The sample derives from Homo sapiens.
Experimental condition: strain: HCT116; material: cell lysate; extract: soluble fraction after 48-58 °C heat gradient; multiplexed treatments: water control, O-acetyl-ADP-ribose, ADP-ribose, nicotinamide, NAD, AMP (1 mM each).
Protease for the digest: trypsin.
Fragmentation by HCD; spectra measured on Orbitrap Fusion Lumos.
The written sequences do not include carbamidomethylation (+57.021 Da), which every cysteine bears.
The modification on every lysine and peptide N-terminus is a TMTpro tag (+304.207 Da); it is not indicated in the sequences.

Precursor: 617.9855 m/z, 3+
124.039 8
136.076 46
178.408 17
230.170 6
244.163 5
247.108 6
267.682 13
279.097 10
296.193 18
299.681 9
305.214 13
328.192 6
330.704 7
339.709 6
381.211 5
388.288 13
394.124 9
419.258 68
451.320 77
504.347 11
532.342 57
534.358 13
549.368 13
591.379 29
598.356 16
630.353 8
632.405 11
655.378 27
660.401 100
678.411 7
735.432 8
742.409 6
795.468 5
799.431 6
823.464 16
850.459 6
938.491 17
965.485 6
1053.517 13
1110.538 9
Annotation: y1 +K 451.320 | y2 +M[Oxidation] 598.356 | y2^2+ 299.681 | y3 +G 655.378 | y3^2+ 328.192 | y4 +S 742.409 | y5 +G 799.431 | b1 +N 419.258 | b6 1053.517 | b7 +G 1110.538 | y2-CH4SO 534.358 | y2-CH4SO^2+ 267.682 | y3-CH4SO 591.379 | y3-CH4SO^2+ 296.193 | y4-CH4SO 678.411 | y5-CH4SO 735.432 | whole tag 305.214
First choice: NTFQEEGSGM[Oxidation]K, 99%
PTMs: oxidation on M10
Theoretical neutral mass: 1850.9330 Da
Matched intensity: 47%
Cleavages seen: 6 of 10
Protein: Protein Smaug homolog 1 (SAMD4A, Q9UPU9)
Residues: 316-326
Protein's organism: Homo sapiens
Measured neutral mass: 1850.935 Da
Residues the ladder does not order: T2-E6